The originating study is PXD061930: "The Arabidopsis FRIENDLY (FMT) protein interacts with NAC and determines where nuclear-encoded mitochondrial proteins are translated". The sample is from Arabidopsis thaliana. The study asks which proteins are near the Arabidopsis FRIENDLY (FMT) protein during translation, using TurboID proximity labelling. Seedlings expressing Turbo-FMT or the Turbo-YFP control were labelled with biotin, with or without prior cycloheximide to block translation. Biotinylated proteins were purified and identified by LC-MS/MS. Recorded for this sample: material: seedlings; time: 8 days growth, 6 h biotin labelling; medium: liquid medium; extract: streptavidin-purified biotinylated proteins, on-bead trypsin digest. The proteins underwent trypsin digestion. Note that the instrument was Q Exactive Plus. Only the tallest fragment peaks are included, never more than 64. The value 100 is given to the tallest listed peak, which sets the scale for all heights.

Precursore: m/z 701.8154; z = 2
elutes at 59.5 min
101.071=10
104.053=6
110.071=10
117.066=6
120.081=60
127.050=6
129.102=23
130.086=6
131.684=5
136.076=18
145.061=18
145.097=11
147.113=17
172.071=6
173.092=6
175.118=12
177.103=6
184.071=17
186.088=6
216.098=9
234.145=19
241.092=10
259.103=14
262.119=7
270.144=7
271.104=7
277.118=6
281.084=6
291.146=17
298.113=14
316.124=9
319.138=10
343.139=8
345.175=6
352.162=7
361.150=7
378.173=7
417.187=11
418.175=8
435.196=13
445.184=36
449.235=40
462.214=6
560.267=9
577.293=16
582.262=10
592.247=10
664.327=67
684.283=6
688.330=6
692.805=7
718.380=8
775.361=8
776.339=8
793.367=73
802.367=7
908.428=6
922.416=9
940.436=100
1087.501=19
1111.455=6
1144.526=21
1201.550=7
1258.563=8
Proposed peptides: {"GSGGGFFESQSQSK": "almost certain, 99%"}
PTMs: none
Error: +0.1 ppm
Bond coverage: 11 of 13
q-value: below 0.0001
Observed mass: 1401.616 Da
Residues the ladder does not order: G1-S2, S11-Q12
Fragment ions:
101.071,imm(Q)
117.066,a2
120.081,imm(F)
127.050,b2-18
129.102,y1-18
130.086,y1-17
145.061,b2
147.113,y1
172.071,internal GGG
184.071,b3-18
216.098,internal SQ
234.145,y2
241.092,b4-18
259.103,b4
262.119,internal GGF
277.118,internal FE
298.113,b5-18
316.124,b5
319.138,internal GGGF
345.175,y3-17
352.162,internal GFF
445.184,b6-18
449.235,y4
560.267,y5-17
577.293,y5
592.247,b7-18
664.327,y6
692.805,p-18^2+
775.361,y7-18
776.339,y7-17
793.367,y7
940.436,y8
1087.501,y9
1144.526,y10
1201.550,y11
1258.563,y12